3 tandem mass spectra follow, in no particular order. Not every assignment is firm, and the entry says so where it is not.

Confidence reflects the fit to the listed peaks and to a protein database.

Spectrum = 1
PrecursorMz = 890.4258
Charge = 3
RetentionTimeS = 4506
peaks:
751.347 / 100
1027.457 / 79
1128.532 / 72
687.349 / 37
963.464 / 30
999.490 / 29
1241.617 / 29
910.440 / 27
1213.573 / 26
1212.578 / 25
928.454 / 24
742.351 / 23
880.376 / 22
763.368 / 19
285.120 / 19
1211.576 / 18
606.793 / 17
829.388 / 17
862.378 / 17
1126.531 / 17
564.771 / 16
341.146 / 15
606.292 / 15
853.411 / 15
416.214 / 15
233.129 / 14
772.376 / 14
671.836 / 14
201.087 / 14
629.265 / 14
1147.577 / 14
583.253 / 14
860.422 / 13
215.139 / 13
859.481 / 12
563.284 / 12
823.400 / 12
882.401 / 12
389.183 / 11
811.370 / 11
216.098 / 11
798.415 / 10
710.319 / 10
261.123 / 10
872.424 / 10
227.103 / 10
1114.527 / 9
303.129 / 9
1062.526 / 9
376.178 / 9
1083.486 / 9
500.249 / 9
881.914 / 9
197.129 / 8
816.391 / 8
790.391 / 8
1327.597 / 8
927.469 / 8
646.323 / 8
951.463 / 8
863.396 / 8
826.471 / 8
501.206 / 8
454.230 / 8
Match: AYHEQLSVAEITNSVFEPAGMM[+15.9949]TK, 0.55 / AYHEQLSVAEITNSVFEPAGM[+15.9949]MTK, 0.40
Positional isomers that this scan does not fully resolve.
Interpreted peaks (best match): 197.129 [int IT-H2O], 201.087 [int AE], 215.139 [int IT], 216.098 [int TN], 227.103 [int EP], 285.120 [int TNS-H2O], 303.129 [int TNS], 376.178 [y7++], 416.214 [int ITNS], 500.249 [b9++], 501.206 [b4], 564.771 [b10++], 583.253 [y5], 629.265 [b5], 671.836 [b12++], 687.349 [y7-CH4SO], 742.351 [b6], 751.347 [y7], 763.368 [b14-H2O++], 772.376 [b14++], 811.370 [b7-H2O], 816.391 [y8-CH4SO], 829.388 [b7], 862.378 [y8-H2O], 910.440 [b8-H2O], 928.454 [b8], 951.463 [b17-NH3++], 963.464 [y9-CH4SO], 999.490 [b9], 1027.457 [y9], 1062.526 [y10-CH4SO], 1126.531 [y10], 1128.532 [b10], 1213.573 [y11], 1241.617 [b11], 1327.597 [y12]

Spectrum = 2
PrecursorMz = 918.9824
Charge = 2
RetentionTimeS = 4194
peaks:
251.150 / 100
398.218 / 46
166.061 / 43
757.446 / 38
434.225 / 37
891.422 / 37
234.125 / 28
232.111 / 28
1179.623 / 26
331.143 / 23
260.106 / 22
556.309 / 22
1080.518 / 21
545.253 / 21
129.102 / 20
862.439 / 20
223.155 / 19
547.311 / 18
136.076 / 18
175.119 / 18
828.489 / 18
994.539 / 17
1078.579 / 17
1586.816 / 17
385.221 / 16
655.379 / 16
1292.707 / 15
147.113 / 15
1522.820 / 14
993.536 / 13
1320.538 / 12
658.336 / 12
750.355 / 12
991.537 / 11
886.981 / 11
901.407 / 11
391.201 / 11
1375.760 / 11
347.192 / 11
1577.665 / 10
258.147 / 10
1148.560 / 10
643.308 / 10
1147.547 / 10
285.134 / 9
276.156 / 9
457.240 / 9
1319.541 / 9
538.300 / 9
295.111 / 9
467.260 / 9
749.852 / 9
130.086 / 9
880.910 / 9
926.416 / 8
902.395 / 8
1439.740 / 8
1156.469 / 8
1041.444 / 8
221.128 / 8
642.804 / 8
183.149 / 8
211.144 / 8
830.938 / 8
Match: IHFM[+15.9949]LTSYAPIISAEK, 0.99
Interpreted peaks: 129.102 [y1-H2O], 130.086 [y1-NH3], 136.076 [Imm-Y], 147.113 [y1], 183.149 [int PI-CO], 211.144 [int PI], 223.155 [a2], 251.150 [b2], 258.147 [y2-H2O], 276.156 [y2], 285.134 [int HF], 295.111 [int FM[+15.9949]], 347.192 [y3], 398.218 [b3], 434.225 [y4], 545.253 [b4], 547.311 [y5], 658.336 [b5], 757.446 [y7], 828.489 [y8], 862.439 [y15++], 886.981 [parent-CH4SO++], 991.537 [y9], 1078.579 [y10], 1080.518 [b9], 1179.623 [y11], 1292.707 [y12], 1439.740 [y13], 1522.820 [y14-CH4SO], 1586.816 [y14]

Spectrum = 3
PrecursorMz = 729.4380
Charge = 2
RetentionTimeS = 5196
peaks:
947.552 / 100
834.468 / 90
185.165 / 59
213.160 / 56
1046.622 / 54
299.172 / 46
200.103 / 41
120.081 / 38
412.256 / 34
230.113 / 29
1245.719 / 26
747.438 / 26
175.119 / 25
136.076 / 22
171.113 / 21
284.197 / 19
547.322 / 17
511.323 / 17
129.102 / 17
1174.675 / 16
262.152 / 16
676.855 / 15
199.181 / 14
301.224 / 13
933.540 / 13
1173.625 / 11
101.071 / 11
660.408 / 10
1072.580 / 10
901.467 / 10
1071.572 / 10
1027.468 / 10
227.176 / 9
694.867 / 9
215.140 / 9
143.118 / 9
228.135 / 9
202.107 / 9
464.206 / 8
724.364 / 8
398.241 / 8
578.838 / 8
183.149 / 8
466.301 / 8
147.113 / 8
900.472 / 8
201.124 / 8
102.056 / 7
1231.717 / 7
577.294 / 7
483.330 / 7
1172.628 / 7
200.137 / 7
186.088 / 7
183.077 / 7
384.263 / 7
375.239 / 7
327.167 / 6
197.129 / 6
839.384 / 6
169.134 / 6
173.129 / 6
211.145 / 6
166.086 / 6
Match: LVAQVISSLTASLR, 0.99
Interpreted peaks: 101.071 [Imm-Q], 143.118 [int VA-CO], 171.113 [int VA], 173.129 [int IS-CO], 175.119 [y1], 185.165 [a2], 197.129 [int LT-H2O], 200.103 [int AQ], 201.124 [int IS], 213.160 [b2], 215.140 [int LT], 228.135 [int QV], 284.197 [b3], 299.172 [int VAQ], 375.239 [y3], 384.263 [a4], 398.241 [int VAQV], 412.256 [b4], 483.330 [a5], 511.323 [b5], 547.322 [y5], 578.838 [y11-H2O++], 660.408 [y6], 747.438 [y7], 834.468 [y8], 947.552 [y9], 1046.622 [y10], 1174.675 [y11], 1245.719 [y12]

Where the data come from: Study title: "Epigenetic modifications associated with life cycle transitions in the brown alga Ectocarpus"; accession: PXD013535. The sample under study is from Ectocarpus siliculosus. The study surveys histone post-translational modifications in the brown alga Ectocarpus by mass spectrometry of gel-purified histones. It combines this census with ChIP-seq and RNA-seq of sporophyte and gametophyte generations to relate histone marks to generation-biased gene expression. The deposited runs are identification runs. Experimental condition: strain: Ec32; material: histones from isolated nuclei; extract: acid-extracted histones, SDS-PAGE gel band, protease digest. Cleavage enzyme: trypsin. Data were collected with HCD fragmentation on Q Exactive HF-X.